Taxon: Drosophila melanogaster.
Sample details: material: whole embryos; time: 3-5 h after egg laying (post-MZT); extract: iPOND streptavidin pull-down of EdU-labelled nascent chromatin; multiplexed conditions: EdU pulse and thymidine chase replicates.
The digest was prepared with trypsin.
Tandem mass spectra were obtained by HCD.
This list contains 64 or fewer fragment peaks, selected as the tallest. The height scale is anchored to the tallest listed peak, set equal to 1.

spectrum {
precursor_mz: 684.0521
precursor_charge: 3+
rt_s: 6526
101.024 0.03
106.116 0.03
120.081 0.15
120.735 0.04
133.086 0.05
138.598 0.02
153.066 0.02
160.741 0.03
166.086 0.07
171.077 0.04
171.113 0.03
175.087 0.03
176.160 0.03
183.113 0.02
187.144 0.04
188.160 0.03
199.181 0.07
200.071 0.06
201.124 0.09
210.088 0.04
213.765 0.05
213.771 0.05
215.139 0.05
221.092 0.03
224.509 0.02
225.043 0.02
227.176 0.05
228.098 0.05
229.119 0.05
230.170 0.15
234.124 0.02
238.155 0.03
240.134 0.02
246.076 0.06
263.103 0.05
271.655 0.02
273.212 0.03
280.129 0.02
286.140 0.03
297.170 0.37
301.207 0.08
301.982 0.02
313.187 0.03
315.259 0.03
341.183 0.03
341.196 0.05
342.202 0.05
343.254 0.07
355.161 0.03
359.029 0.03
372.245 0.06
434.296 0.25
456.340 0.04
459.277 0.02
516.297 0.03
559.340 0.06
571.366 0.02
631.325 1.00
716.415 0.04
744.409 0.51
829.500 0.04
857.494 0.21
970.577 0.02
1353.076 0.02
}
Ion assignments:
mz,ion
166.086,y1 +F
280.129,y2 +N
301.207,b1 +[TMT6plex]-A
372.245,b2 +A
459.277,b3 +S
516.297,b4 +G
631.325,b5 +D
744.409,b6 +L
857.494,b7 +I
970.577,b8 +I
263.103,y2-NH3
273.212,a1
716.415,a6
829.500,a7
171.113,LG internal
187.144,TL-CO internal
199.181,LI-CO internal
201.124,DL-CO internal
215.139,TL internal
227.176,LI internal
229.119,DL internal
286.140,GDL internal
342.202,DLI internal
120.081,immonium F
230.170,cleaved tag
Interpretation: [TMT6plex]-AASGDLIIIDLGSTLTNF
Match probability: 0.90
Molecular formula: C89[13C]4H153N20[15N]O30 | Calculated monoisotopic mass: 2049.1197 Da | Cleavages seen: 10 of 17 | Cleavage: one end was not made by the enzyme | Residues the ladder does not order: I9-T16